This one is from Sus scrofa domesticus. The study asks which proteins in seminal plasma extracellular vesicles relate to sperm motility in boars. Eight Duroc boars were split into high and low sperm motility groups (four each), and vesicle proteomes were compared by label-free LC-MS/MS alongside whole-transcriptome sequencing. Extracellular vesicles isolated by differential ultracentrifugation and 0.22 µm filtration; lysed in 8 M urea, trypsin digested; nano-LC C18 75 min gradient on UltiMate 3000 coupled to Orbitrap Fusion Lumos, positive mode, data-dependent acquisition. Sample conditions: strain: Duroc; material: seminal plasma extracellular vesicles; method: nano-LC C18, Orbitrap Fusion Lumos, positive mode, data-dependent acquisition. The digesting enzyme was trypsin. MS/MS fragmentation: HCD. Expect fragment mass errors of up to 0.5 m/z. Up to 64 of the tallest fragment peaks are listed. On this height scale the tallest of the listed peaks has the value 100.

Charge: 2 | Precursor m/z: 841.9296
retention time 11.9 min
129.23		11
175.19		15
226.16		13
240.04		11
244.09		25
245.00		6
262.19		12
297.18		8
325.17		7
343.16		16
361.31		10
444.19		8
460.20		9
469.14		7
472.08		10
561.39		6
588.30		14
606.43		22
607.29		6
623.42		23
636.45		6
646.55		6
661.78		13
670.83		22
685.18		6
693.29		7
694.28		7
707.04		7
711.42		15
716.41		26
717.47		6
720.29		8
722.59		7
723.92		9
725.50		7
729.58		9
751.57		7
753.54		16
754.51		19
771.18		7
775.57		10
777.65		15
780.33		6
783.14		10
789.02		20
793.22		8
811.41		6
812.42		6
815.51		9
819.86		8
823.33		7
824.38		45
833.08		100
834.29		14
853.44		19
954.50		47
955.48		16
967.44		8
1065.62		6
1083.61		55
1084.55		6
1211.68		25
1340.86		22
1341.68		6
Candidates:
1. ENVEKETHQQVVSR (confidence 99%)
PTMs: none | Share of listed intensity explained: 60% | Backbone bonds with an ion: 13 of 13 | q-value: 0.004 | Observed mass: 1681.845 Da | Peptide ends: one end was not made by the enzyme | Order not shown by the fragments: none
Peak annotations: y1 = 175.19, y2 = 262.19, y3 = 361.31, y4 = 460.20, y5 = 588.30, y6 = 716.41, y7 = 853.44, y8 = 954.50, y9 = 1083.61, y10 = 1211.68, y10^2 = 606.43, y11 = 1340.86, y11^2 = 670.83, y13^2 = 777.65, b2 = 244.09, b3 = 343.16, b4 = 472.08, b8 = 967.44, y9-H2O = 1065.62, b2-H2O = 226.16, b3-H2O = 325.17, a4 = 444.19, b11^2 or y11-H2O^2 = 661.78, p-H2O^2 = 833.08, y6 isotope = 717.47, y8 isotope = 955.48, y9 isotope = 1084.55, y11 isotope = 1341.68